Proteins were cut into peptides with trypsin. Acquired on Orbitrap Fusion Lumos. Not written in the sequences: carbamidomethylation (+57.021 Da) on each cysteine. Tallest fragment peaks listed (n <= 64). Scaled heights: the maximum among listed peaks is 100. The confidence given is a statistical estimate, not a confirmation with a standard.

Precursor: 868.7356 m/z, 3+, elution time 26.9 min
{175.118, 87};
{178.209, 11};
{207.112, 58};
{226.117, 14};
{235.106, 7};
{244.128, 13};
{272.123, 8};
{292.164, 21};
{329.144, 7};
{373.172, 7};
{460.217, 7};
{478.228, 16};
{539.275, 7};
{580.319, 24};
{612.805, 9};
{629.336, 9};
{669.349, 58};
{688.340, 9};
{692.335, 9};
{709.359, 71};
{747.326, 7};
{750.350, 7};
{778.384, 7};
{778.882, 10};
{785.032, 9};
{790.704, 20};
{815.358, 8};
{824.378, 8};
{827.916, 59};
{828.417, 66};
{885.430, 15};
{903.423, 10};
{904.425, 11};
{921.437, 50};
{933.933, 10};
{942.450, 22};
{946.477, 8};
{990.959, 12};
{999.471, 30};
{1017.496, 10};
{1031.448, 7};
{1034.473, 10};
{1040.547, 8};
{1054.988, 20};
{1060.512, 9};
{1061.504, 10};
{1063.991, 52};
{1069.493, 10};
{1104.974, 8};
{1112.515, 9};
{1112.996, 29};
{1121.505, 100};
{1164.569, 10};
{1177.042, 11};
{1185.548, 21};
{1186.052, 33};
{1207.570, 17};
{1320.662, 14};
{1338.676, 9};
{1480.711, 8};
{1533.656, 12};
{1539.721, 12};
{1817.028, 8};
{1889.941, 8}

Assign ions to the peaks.
175.118: y1+
580.319: y4+
709.359: y5+
824.378: y6+
921.437: y7+
539.275: y8++
612.805: y9++
669.349: y10++
778.384: y11++
827.916: y12++
885.430: y13++
942.450: y14++
999.471: y15++
1063.991: y16++
1121.505: y17++
1185.548: y18++
790.704: y18+++
235.106: b2+
478.228: b4+
692.335: y5-NH3+
903.423: y7-H2O+
1060.512: y8-NH3+
1207.570: y9-NH3+
1320.662: y10-NH3+
933.933: y14-NH3++
990.959: y15-NH3++
1054.988: y16-H2O++
1112.996: y17-NH3++
1177.042: y18-NH3++
460.217: b4-H2O+
207.112: a2+
244.128: internal KD
292.164: internal YK
329.144: internal NDV
373.172: internal KDE
747.326: internal PDENYK
778.882: y11++ 13C
828.417: y12++ 13C
1186.052: y18++ 13C

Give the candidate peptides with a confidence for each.
1. AYKDENNDVW[Dioxidation]LFRPDENYKR (prob. 0.90)